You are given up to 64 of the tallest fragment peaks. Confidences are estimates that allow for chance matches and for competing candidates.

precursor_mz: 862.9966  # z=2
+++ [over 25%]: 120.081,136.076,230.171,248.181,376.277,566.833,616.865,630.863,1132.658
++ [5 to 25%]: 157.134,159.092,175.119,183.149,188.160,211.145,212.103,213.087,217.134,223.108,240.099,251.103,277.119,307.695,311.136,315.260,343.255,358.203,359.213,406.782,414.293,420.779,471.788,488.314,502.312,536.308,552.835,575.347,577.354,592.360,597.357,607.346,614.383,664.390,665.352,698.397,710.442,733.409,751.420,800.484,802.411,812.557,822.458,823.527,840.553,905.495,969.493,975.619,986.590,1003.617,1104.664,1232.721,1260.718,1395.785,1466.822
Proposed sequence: (+229.16)-IRDLLYEQYAIV
Probability: 98%
Elemental formula: C78[13C]4H130N17[15N]O22
Backbone bonds with an ion: 6 of 11
From protein: Cleavage and polyadenylation specificity factor subunit 2 (Cpsf2, O35218)
Location: 771-782
Protein's organism: Mus musculus
Measured neutral mass: 1723.979 Da
Residues the ladder does not order: R2-D3, Y9-V12
Peak labels:
230.171  cleaved tag
136.076  imm Y
630.863  b8++
566.833  b7++
1132.658  b7
502.312  b6++
823.527  b5-NH3
1260.718  b8
710.442  b4-NH3
1232.721  a8
597.357  b3-NH3
614.383  b3
1104.664  a7
986.590  b6-NH3
343.255  b1
1003.617  b6
975.619  a6
315.260  a1
840.553  b5
812.557  a5

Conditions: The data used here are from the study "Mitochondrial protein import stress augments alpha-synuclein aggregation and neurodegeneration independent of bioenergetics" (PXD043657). The sample material stems from Mus musculus. Triton X-100 insoluble spinal cord fraction, EasyPep trypsin/Lys-C digestion, TMT labelling, pooled, high-pH reversed-phase fractionation into 8 fractions, 135 min nanoLC gradient, Orbitrap Fusion Lumos, MS2 at 50k resolution. Conditions of this sample: material: spinal cord, Triton X-100 insoluble fraction; extract: 0.5% Triton X-100 insoluble fraction. Proteins were proteolysed with trypsin. Note that the instrument was Orbitrap Fusion Lumos.